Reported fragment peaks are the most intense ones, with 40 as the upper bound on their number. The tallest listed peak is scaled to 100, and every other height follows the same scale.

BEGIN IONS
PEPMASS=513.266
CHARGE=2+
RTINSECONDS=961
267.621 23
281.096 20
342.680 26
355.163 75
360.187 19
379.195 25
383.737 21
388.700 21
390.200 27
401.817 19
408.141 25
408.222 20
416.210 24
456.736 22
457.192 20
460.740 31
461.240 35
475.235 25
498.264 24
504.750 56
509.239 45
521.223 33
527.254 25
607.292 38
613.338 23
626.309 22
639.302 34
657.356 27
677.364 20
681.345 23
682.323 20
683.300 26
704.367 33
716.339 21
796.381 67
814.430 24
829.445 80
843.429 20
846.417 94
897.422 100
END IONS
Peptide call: KTDEYLEK
Probability correct: 90%
Modifications: none | Intensity explained: 20% | Cleavages seen: 3 of 7 | From protein: Sphingomyelin phosphodiesterase 4 (SMPD4, Q9NXE4) | Protein's organism: Homo sapiens | Measured neutral mass: 1024.517 Da | Order taken from the database: E4-K8
Fragment ions: 457.192 is b4-17, 504.750 is parent-17^2, 681.345 is y5, 796.381 is y6, 897.422 is y7

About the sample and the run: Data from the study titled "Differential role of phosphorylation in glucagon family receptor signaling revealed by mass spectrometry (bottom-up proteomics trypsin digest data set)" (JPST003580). The analysed material came from Homo sapiens. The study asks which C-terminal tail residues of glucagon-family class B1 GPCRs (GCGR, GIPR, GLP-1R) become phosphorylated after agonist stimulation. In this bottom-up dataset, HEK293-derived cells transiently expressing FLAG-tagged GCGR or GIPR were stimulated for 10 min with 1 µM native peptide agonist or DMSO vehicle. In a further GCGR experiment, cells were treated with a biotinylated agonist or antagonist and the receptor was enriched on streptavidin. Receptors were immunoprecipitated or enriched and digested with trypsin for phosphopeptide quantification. Proteins were proteolysed with trypsin.